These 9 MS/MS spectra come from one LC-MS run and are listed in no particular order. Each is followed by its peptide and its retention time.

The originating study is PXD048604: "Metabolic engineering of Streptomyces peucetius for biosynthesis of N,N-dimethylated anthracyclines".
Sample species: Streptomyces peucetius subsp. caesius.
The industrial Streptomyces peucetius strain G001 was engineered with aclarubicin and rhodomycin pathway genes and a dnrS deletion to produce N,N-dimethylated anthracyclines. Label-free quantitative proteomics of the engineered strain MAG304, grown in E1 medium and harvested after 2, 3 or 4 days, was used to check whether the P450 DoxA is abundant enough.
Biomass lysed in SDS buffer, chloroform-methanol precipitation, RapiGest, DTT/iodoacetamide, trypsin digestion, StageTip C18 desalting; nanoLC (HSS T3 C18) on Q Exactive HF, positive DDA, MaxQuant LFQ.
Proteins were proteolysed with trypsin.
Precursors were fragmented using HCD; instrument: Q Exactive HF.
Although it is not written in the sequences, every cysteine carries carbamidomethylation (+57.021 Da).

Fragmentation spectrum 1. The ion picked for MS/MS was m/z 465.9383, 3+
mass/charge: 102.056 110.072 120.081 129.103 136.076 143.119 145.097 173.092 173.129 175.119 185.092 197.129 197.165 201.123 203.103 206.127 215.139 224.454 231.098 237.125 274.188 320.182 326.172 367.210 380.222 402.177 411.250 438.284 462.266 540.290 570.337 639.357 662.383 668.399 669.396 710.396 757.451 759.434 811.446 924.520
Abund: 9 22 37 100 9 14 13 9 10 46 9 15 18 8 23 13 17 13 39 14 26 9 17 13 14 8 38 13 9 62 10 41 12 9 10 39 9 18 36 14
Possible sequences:
  KITELTAVEHVR (prob. 99%)
Assignments: 102.056 (immonium E); 110.072 (immonium H); 145.097 (internal-TA-28); 173.092 (internal-TA); 175.119 (y1); 197.129 (internal-IT-18); 203.103 (internal-TE-28); 206.127 (y3(2+)); 215.139 (internal-IT); 231.098 (internal-TE); 274.188 (y2); 320.182 (y5(2+)); 411.250 (y3); 540.290 (y4); 639.357 (y5); 668.399 (b6-18); 710.396 (y6); 757.451 (b7); 811.446 (y7); 924.520 (y8)
Retention time: 31.0 min

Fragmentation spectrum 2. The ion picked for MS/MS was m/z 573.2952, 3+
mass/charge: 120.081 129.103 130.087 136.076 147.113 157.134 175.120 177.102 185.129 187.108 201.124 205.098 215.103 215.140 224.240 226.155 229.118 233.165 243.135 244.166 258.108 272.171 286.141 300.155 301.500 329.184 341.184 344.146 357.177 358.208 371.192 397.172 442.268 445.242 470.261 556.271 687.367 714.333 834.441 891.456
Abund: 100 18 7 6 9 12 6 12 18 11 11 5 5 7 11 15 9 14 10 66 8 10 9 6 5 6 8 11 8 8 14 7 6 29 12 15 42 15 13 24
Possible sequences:
  LAADVEDLGFIESNPK (prob. 99%)
Assignments: 120.081 (immonium F); 129.103 (y1-18); 130.087 (y1-17); 147.113 (y1); 157.134 (a2); 177.102 (internal-GF-28); 185.129 (b2); 187.108 (internal-DV-28); 201.124 (internal-VE-28); 205.098 (internal-GF); 215.103 (internal-DV); 215.140 (internal-IE-28); 226.155 (y2-18); 229.118 (internal-VE); 243.135 (internal-IE); 244.166 (y2); 258.108 (internal-AAD); 286.141 (internal-ADV); 341.184 (y3-17); 344.146 (internal-DVE); 357.177 (internal-AADV); 358.208 (y3); 371.192 (b4); 442.268 (a5); 445.242 (y4); 470.261 (b5); 556.271 (y5-18); 687.367 (y6); 714.333 (b7); 834.441 (y7); 891.456 (y8)
Retention time: 52.6 min

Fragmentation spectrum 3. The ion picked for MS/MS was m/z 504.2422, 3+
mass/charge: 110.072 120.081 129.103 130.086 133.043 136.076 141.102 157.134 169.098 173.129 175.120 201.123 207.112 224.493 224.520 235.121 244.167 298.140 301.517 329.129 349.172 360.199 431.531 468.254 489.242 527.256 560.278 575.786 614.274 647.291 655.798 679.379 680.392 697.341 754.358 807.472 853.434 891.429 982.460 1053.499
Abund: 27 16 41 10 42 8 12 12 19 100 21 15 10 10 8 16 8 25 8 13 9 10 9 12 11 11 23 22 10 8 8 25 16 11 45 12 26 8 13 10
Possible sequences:
  SICPAEVGHAEQGR (prob. 99%)
Assignments: 110.072 (immonium H); 133.043 (immonium C(cam)); 141.102 (internal-PA-28); 169.098 (internal-PA); 173.129 (a2); 175.120 (y1); 201.123 (b2); 298.140 (internal-PAE); 329.129 (internal-CPA); 349.172 (y6(2+)); 360.199 (y3); 489.242 (y4); 527.256 (y10(2+)); 560.278 (y5); 575.786 (y11(2+)); 647.291 (y12-17(2+)); 655.798 (y12(2+)); 697.341 (y6); 754.358 (y7); 853.434 (y8); 982.460 (y9); 1053.499 (y10)
Retention time: 24.6 min

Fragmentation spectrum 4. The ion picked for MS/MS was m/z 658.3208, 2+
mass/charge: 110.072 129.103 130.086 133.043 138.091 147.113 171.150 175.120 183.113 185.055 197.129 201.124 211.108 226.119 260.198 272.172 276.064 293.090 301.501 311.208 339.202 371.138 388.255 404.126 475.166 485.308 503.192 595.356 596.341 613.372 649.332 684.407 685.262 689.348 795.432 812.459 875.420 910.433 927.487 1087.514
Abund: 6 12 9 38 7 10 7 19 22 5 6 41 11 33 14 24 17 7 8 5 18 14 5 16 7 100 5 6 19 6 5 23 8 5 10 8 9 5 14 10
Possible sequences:
  EVCDQAQPQIK (prob. 99%)
Assignments: 129.103 (y1-18); 130.086 (y1-17); 133.043 (immonium C(cam)); 147.113 (y1); 201.124 (a2); 211.108 (b2-18); 226.119 (internal-QP); 260.198 (y2); 276.064 (internal-CD); 339.202 (internal-PQI); 371.138 (b3-18); 388.255 (y3); 404.126 (internal-CDQ); 485.308 (y4); 503.192 (internal-VCDQ); 596.341 (y5-17); 613.372 (y5); 684.407 (y6); 685.262 (b6-18); 795.432 (y7-17); 812.459 (y7); 927.487 (y8); 1087.514 (y9)
Retention time: 22.8 min

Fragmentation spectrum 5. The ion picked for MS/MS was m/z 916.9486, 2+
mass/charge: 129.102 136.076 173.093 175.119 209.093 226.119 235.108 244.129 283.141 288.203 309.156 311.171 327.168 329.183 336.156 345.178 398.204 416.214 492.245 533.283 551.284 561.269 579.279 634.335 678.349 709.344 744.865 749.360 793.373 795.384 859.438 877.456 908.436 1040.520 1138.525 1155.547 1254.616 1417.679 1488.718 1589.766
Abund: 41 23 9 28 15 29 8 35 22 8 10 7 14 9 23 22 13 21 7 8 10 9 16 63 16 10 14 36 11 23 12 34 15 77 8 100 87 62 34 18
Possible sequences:
  DKTAYVDYKDTNMLR (prob. 99%)
Assignments: 136.076 (immonium Y); 173.093 (internal-TA); 175.119 (y1); 226.119 (b2-18); 235.108 (internal-AY); 244.129 (b2); 288.203 (y2); 327.168 (b3-18); 336.156 (internal-TAY); 345.178 (b3); 398.204 (b4-18); 416.214 (b4); 533.283 (y4); 551.284 (a5); 561.269 (b5-18); 579.279 (b5); 634.335 (y5); 678.349 (b6); 709.344 (y11(2+)); 744.865 (y12(2+)); 749.360 (y6); 793.373 (b7); 795.384 (y13(2+)); 859.438 (y14(2+)); 877.456 (y7); 908.436 (parent-17(2+)); 1040.520 (y8); 1138.525 (y9-17); 1155.547 (y9); 1254.616 (y10); 1417.679 (y11); 1488.718 (y12); 1589.766 (y13)
Retention time: 33.9 min

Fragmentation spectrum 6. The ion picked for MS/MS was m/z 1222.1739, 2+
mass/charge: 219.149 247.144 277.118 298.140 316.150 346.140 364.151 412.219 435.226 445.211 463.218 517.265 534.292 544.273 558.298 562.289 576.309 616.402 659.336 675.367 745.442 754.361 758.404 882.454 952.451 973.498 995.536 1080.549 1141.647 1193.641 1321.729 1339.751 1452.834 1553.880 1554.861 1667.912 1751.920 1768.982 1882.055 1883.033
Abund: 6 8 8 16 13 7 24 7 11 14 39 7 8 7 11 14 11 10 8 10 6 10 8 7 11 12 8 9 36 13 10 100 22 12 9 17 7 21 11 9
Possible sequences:
  VSEFVLTNTLPTPGELELDKIK (prob. 99%)
Assignments: 219.149 (internal-FV-28); 247.144 (internal-FV); 277.118 (internal-EF); 298.140 (b3-18); 316.150 (b3); 346.140 (internal-SEF-18); 364.151 (internal-SEF); 435.226 (a4); 445.211 (b4-18); 463.218 (b4); 534.292 (a5); 544.273 (b5-18); 562.289 (b5); 616.402 (y5); 675.367 (b6); 745.442 (y6); 758.404 (b7-18); 973.498 (b9-18); 1141.647 (y10); 1321.729 (y12-18); 1339.751 (y12); 1452.834 (y13); 1553.880 (y14); 1667.912 (y15); 1751.920 (y16-17); 1768.982 (y16); 1882.055 (y17)
Retention time: 62.6 min

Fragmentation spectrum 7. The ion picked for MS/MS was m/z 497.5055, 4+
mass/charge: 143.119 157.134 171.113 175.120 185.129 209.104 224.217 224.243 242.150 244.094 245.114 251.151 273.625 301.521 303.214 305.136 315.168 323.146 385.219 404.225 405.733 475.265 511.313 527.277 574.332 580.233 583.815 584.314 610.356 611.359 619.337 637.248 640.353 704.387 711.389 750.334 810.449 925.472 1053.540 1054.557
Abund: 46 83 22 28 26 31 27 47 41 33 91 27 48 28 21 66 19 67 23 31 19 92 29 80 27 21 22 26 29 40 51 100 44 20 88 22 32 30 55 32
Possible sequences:
  HANPCGIAIGADVAEAHRK (prob. 99%)
Assignments: 143.119 (internal-GI-28); 157.134 (internal-IA-28); 171.113 (internal-GI); 185.129 (internal-IA); 209.104 (b2); 242.150 (internal-GIA); 244.094 (internal-GAD); 303.214 (y2); 305.136 (b3-18); 323.146 (b3); 405.733 (y7(2+)); 511.313 (y4); 527.277 (y10(2+)); 580.233 (b5); 583.815 (y11(2+)); 584.314 (y11(2+) M+1); 619.337 (y12(2+)); 637.248 (b6); 640.353 (y5); 704.387 (y14(2+)); 711.389 (y6); 750.334 (b7); 810.449 (y7); 925.472 (y8); 1053.540 (y10)
Retention time: 29.5 min

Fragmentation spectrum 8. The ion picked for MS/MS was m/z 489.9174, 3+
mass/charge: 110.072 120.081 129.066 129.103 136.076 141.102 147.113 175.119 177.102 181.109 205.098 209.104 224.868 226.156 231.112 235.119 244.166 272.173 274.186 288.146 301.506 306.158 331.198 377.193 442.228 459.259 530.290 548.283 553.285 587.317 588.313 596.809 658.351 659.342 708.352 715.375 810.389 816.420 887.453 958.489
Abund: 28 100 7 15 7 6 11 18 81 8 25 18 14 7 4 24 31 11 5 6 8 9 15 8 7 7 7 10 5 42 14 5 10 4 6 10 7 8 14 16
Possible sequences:
  GFAPHAATGAGAQSPK (prob. 99%)
Assignments: 110.072 (immonium H); 120.081 (immonium F); 129.066 (internal-GA); 129.103 (y1-18); 147.113 (y1); 177.102 (a2); 181.109 (internal-HA-28); 205.098 (b2); 209.104 (internal-HA); 226.156 (y2-18); 235.119 (internal-PH); 244.166 (y2); 306.158 (internal-APH); 331.198 (y3); 377.193 (b8(2+)); 442.228 (y4-17); 459.259 (y4); 530.290 (y5); 548.283 (y12(2+)); 587.317 (y6); 596.809 (y13(2+)); 658.351 (y7); 715.375 (y8); 810.389 (b9); 816.420 (y9); 887.453 (y10); 958.489 (y11)
Retention time: 22.0 min

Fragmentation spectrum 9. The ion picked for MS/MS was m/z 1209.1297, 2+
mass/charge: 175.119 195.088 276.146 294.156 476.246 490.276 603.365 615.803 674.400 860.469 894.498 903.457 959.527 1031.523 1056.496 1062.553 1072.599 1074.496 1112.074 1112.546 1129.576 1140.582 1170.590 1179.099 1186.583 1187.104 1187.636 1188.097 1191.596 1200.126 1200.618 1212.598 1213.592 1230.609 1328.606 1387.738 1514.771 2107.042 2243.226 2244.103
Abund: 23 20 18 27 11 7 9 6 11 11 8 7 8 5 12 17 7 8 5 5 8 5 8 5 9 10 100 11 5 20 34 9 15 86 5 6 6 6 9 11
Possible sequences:
  HGVPVLAGEVIDTPEAAREATER (prob. 99%)
Assignments: 175.119 (y1); 195.088 (b2); 276.146 (b3-18); 294.156 (b3); 476.246 (y4); 490.276 (b5); 603.365 (b6); 615.803 (y11(2+)); 674.400 (b7); 860.469 (b9); 903.457 (y8); 959.527 (b10); 1062.553 (y20(2+)); 1072.599 (b11); 1112.074 (y21(2+)); 1112.546 (y10-17); 1129.576 (y10); 1140.582 (y22(2+)); 1187.636 (b12); 1200.126 (parent-18(2+)); 1200.618 (parent-17(2+)); 1212.598 (y11-18); 1213.592 (y11-17); 1230.609 (y11); 1328.606 (y12-17); 1514.771 (b15); 2107.042 (y20-17)
Retention time: 44.5 min